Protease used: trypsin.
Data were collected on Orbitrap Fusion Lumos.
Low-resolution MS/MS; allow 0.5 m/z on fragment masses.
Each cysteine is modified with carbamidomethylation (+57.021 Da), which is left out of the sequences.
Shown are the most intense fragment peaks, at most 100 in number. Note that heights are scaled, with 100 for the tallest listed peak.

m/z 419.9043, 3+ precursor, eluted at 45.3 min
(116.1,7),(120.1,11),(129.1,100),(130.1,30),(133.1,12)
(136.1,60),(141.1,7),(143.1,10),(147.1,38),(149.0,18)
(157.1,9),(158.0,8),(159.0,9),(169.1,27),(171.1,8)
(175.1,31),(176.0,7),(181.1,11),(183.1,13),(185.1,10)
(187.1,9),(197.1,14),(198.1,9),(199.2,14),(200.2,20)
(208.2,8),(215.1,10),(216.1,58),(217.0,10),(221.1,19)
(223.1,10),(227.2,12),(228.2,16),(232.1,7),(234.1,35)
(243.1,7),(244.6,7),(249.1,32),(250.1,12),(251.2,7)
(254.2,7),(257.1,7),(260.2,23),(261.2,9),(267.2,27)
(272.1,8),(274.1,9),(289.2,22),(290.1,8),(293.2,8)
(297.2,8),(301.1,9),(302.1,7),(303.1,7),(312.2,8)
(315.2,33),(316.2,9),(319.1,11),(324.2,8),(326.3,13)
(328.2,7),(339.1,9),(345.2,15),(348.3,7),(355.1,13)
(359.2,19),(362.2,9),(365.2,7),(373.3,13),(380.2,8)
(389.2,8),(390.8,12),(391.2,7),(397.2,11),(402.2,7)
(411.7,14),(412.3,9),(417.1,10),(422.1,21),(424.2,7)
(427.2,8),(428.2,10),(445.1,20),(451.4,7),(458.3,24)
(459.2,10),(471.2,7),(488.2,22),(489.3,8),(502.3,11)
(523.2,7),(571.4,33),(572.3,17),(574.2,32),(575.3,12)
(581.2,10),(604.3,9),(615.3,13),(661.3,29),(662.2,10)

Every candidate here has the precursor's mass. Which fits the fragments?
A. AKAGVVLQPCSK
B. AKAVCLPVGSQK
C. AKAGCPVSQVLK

C; AKAGCPVSQVLK. Matches among the b and y ions: 7 for A, 8 for B and 11 for C.

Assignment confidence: very strong
Identified fragments: 129.1 -> y1-H2O | 136.1 -> b3^2+ | 147.1 -> y1 | 183.1 -> b2-NH3 | 200.2 -> b2 | 254.2 -> b3-NH3 | 260.2 -> y2 | 293.2 -> b6^2+ | 328.2 -> b4 | 359.2 -> y3 | 471.2 -> b5-NH3 | 488.2 -> b5 | 489.3 -> b5 M+1 | 574.2 -> y5 | 575.3 -> y5 M+1